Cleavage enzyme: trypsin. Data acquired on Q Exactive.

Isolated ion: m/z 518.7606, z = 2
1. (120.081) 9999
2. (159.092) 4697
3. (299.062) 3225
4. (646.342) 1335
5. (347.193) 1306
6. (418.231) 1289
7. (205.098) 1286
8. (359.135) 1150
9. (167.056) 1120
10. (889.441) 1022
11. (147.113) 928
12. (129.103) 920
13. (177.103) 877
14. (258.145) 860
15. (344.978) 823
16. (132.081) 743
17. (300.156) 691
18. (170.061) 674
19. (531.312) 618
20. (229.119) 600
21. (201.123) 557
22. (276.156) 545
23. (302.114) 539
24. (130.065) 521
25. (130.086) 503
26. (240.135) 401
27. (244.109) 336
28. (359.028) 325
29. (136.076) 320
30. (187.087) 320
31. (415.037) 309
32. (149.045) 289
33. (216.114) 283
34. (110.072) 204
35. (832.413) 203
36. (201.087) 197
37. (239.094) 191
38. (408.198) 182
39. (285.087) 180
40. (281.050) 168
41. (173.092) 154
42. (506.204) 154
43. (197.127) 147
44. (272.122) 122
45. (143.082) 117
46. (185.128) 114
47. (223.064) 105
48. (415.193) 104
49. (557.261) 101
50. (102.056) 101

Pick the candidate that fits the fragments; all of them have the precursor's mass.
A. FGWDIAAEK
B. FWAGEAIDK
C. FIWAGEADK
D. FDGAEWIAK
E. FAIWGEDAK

It's A: FGWDIAAEK. How many b and y ions match? 10 for A, 2 for B, 2 for C, 2 for D and 2 for E.

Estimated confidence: secure, 99%
Ion assignments: 102.056 = imm E, 120.081 = imm F, 129.103 = y1-H2O, 130.086 = y1-NH3, 143.082 = int AA, 147.113 = y1, 159.092 = imm W, 173.092 = int AE-CO, 177.103 = a2, 185.128 = int IA, 187.087 = b2-H2O, 201.087 = int AE, 201.123 = int DI-CO, 205.098 = b2, 216.114 = int GW-CO, 229.119 = int DI, 244.109 = int GW, 258.145 = y2-H2O, 272.122 = int AAE, 276.156 = y2, 300.156 = int DIA, 302.114 = int WD, 347.193 = y3, 359.135 = int GWD, 408.198 = y7-NH3++, 418.231 = y4, 506.204 = b4, 531.312 = y5, 646.342 = y6, 832.413 = y7, 889.441 = y8